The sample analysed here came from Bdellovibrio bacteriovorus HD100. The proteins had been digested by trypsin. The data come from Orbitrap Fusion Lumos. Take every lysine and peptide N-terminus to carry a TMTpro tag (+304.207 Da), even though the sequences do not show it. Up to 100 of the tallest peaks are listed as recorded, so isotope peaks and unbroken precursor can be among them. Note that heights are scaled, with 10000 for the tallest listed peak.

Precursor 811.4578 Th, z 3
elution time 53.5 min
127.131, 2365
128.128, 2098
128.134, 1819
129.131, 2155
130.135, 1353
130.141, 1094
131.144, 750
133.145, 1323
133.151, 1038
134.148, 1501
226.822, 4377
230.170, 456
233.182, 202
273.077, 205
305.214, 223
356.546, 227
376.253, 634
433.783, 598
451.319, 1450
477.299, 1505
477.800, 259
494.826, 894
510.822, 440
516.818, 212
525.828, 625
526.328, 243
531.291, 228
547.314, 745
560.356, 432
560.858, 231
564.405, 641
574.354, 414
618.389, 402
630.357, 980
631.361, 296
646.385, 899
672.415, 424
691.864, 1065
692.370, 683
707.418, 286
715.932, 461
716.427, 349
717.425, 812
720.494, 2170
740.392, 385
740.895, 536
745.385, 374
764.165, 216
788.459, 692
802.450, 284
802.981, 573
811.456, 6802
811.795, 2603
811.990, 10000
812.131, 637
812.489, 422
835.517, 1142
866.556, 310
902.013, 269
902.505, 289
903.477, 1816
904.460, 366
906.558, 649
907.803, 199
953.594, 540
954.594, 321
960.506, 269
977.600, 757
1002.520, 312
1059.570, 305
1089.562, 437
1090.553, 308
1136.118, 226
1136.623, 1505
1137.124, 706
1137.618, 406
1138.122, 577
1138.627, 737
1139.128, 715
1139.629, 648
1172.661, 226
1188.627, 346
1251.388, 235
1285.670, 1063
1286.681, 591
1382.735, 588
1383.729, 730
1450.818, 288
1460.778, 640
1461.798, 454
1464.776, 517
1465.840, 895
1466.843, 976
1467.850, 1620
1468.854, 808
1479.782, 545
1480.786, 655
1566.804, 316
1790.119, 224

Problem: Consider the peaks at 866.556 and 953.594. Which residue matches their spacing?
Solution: Gap: 87.038 | Match: serine (S) | Residue mass: 87.032

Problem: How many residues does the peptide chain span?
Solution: Number of residues: 18.

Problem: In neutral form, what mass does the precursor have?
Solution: Subtract 1.00728 from the m/z and multiply the result by 3: 2431.352 Da.

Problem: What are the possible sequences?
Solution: {"KESPPPVSVSADVATPSR": "99%"}

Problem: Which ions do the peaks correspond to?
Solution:
| m/z | ion |
|---|---|
| 127.131 | reporter ion |
| 128.128 | reporter ion |
| 128.134 | reporter ion |
| 129.131 | reporter ion |
| 130.135 | reporter ion |
| 130.141 | reporter ion |
| 131.144 | reporter ion |
| 133.145 | reporter ion |
| 133.151 | reporter ion |
| 134.148 | reporter ion |
| 305.214 | whole tag |
| 433.783 | b2^2 |
| 477.299 | b3^2 |
| 477.800 | b3^2 M+1 |
| 516.818 | b4-18^2 |
| 525.828 | b4^2 |
| 526.328 | b4^2 M+1 |
| 531.291 | y5 |
| 574.354 | b5^2 |
| 630.357 | y6 |
| 631.361 | y6 M+1 |
| 672.415 | b7^2 |
| 691.864 | y14^2 |
| 692.370 | y14^2 M+1 |
| 707.418 | b8-17^2 |
| 715.932 | b8^2 |
| 740.392 | y15^2 |
| 740.895 | y15^2 M+1 |
| 745.385 | y7 |
| 811.456 | prec^3 |
| 811.795 | prec^3 M+1 |
| 812.131 | prec^3 M+2 |
| 866.556 | b2 |
| 902.013 | b12^2 |
| 953.594 | b3 |
| 954.594 | b3 M+1 |
| 1002.520 | y10 |
| 1089.562 | y11 |
| 1188.627 | y12 |
| 1285.670 | y13 |
| 1286.681 | y13 M+1 |
| 1382.735 | y14 |
| 1383.729 | y14 M+1 |
| 1479.782 | y15 |
| 1480.786 | y15 M+1 |
| 1566.804 | y16 |
Probably co-isolated: AGNVAADGVIK/2 at m/z 811.99, with y1 451.319, b3 547.314, y2 564.405, b4 646.385, b5 717.425, y4 720.494, b6 788.459, y5 835.517, y6 906.558, b8 960.506, y7 977.600, b9 1059.570, b10 1172.661